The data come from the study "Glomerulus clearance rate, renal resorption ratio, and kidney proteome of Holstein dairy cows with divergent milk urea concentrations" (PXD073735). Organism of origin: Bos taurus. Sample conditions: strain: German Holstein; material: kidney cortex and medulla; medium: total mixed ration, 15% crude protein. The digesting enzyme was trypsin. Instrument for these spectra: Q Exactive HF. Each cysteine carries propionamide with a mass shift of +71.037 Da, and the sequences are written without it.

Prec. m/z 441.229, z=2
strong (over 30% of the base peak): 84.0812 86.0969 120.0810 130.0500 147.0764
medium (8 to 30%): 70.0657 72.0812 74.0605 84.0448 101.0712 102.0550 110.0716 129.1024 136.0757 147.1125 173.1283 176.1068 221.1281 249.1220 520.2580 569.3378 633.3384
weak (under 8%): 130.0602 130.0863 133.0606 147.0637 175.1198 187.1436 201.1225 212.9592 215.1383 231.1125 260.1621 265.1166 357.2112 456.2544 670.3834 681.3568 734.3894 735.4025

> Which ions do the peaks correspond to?
ion	m/z
immonium L/I	86.0969
immonium F	120.0810
a2	221.1281
y5	633.3384
immonium P	70.0657
y4	520.2580
immonium T	74.0605
b2	249.1220
y6	734.3894
y1	175.1198
b2-H2O	231.1125

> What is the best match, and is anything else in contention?
- FTLTM[Oxidation]PR (very strong)

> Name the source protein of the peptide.
Receptor-type tyrosine-protein phosphatase F (PTPRF, A7MBJ4), residues 1107 to 1113.

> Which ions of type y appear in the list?
y1, y4, y5 and y6.